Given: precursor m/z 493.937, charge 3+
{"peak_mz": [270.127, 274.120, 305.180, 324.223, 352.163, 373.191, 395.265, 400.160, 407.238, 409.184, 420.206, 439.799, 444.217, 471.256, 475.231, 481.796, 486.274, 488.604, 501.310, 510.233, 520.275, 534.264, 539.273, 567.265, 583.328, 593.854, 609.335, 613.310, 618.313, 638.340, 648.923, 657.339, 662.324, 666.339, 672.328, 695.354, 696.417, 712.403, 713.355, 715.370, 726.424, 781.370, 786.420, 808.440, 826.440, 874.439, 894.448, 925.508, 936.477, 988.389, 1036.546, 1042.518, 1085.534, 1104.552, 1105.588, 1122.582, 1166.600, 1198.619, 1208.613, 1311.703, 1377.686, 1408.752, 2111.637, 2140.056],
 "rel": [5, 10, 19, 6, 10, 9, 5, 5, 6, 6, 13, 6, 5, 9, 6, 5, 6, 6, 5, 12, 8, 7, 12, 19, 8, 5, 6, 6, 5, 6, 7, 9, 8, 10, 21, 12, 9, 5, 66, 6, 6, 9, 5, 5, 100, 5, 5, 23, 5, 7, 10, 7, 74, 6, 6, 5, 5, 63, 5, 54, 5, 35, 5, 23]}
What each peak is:
ion	m/z
y3 +TGK	305.180
y4 +D	420.206
y7 +GHV	713.355
y8 +L	826.440
y9 +V	925.508
y10 +C[Carbamidomethyl]	1085.534
y11 +I	1198.619
y12 +I	1311.703
y13 +P	1408.752
b4	395.265
y10-H2O++	534.264
internal IC[Carbamidomethyl]	274.120
internal IC[Carbamidomethyl]V	373.191
internal VLGH	407.238
internal GHVD	409.184
internal IIC[Carbamidomethyl]V	486.274
internal PIIC[Carbamidomethyl]V	583.328
Proposed peptide: APIIC[Carbamidomethyl]VLGHVDTGK
ID confidence: 0.99
Formula: C65H110N18O19S; Theoretical neutral mass: 1478.7915 Da; Explained intensity: 58%; Backbone bonds with an ion: 9 of 13; Neutral mass: 1478.789 Da

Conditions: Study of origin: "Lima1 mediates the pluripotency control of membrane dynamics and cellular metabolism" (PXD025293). In terms of species, the sample is from Mus musculus. The sample: treatment: proximity-dependent biotinylation of Lima1 interactors; extract: anti-biotin antibody enrichment of biotinylated peptides. For digestion, trypsin was used. Data acquired on timsTOF Pro. Note that fragments of known charge are reported as if singly charged.